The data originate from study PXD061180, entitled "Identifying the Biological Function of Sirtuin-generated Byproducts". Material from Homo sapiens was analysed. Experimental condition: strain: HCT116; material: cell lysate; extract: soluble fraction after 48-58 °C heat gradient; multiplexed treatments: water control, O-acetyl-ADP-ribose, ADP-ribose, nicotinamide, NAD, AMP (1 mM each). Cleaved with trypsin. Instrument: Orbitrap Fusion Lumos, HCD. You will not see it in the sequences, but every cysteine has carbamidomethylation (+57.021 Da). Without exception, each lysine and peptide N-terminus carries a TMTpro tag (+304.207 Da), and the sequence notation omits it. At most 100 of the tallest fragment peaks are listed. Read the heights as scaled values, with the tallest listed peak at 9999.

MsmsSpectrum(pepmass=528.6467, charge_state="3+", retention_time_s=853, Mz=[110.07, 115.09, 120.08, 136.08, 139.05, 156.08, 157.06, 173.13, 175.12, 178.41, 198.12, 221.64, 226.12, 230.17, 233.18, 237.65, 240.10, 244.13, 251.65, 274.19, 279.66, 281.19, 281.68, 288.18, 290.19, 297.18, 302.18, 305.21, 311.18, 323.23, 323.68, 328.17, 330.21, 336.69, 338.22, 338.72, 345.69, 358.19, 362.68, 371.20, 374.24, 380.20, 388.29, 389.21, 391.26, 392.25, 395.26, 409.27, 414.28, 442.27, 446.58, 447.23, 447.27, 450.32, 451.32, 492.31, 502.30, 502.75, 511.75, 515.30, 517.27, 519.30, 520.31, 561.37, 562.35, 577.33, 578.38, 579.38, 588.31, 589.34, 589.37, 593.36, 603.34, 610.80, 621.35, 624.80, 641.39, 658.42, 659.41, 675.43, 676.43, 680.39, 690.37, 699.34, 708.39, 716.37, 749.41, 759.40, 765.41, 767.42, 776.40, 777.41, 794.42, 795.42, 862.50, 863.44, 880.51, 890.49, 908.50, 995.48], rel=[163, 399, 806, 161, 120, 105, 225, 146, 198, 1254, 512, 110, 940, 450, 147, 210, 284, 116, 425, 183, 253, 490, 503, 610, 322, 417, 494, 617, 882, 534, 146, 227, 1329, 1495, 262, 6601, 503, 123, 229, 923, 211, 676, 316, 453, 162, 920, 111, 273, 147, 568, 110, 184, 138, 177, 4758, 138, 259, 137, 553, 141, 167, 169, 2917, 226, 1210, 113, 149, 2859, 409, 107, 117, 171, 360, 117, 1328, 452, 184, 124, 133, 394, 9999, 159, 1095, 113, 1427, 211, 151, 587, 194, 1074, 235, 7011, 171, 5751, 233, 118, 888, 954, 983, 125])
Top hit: SQTSSIPQK - 99%
Modified residues: only the fixed ones; Chemical formula: C56[13C]14H120N14[15N]4O22; Theoretical neutral mass: 1582.9176 Da; Mass error: +0.4 ppm; Backbone bonds with an ion: 8 of 8; Protein: Ubiquitin-associated protein 2-like (UBAP2L, Q14157); Organism: Homo sapiens; Precursor neutral mass: 1582.918 Da
Ions assigned: 676.43 -> y3, 777.41 -> b5-H2O, 338.72 -> y3 2+, 795.42 -> b5, 451.32 -> y1, 520.31 -> b2, 579.38 -> y2, 708.39 -> b4, 330.21 -> y3-NH3 2+, 621.35 -> b3, 562.35 -> y2-NH3, 690.37 -> b4-H2O, 767.42 -> a5, 908.50 -> b6, 890.49 -> b6-H2O, 226.12 -> internal PQ, 392.25 -> b1, 880.51 -> a6, 305.21 -> intact tag, 198.12 -> internal PQ-CO, 281.68 -> y2-NH3 2+, 603.34 -> b3-H2O, 290.19 -> y2 2+, 502.30 -> b2-H2O, 561.37 -> y2-H2O, 593.36 -> a3, 680.39 -> a4, 492.31 -> a2, 659.41 -> y3-NH3, 658.42 -> y3-H2O, 395.26 -> y4 2+